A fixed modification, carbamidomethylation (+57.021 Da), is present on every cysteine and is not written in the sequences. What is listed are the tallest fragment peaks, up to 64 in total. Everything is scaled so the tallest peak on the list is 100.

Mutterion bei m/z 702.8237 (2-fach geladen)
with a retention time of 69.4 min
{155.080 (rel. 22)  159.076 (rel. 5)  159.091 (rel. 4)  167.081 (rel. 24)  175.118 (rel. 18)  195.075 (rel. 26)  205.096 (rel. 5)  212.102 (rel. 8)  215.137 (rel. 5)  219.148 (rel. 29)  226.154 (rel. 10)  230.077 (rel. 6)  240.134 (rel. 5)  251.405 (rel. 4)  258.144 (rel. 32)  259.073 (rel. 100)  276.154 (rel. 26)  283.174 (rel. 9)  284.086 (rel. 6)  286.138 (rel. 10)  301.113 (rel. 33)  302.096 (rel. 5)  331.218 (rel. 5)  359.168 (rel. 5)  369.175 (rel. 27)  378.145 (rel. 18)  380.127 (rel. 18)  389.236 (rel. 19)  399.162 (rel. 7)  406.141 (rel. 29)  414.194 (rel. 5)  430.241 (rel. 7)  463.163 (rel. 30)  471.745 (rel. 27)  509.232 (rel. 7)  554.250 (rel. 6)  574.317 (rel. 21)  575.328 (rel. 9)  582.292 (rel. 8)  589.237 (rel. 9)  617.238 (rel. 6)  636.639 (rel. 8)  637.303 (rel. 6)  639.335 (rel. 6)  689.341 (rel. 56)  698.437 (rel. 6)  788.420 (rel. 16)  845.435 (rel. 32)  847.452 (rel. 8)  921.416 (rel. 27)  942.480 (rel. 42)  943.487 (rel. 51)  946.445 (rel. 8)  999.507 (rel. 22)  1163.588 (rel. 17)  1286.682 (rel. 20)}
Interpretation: (pyro)-QM(ox)FGPGVDNAIEK, 99%
Precursor mass error: -4.5 ppm | Backbone bonds with an ion: 9 of 12 | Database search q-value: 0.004 | Measured neutral mass: 1403.633 Da
Peak labels: b2 = 259.073 | y6 = 689.341 | y9 = 942.480 | int. DNA = 301.113 | y2-H2O = 258.144 | y8 = 845.435 | b4 = 463.163 | b3 = 406.141 | int. PGVD = 369.175 | y9++ = 471.745 | y2 = 276.154 | b2-CH4SO = 195.075 | int. GP = 155.080 | y10 = 999.507 | y5 = 574.317 | y3 = 389.236 | a3 = 378.145 | y7 = 788.420 | int. GPG = 212.102 | b4-CH4SO = 399.162 | int. DN = 230.077 | b6 = 617.238 | int. FGPG = 359.168 | int. FG = 205.096 | int. DNAI = 414.194

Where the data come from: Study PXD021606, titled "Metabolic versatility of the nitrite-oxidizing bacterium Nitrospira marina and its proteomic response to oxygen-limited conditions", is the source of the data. This one is from Nitrospira marina Nb-295. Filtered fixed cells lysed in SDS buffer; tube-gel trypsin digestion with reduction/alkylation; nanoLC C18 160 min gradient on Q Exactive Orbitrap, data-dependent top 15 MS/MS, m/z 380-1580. The sample: strain: Nb-295; material: cells. Cleavage enzyme: trypsin. The mass spectrometer used for acquisition was Q Exactive.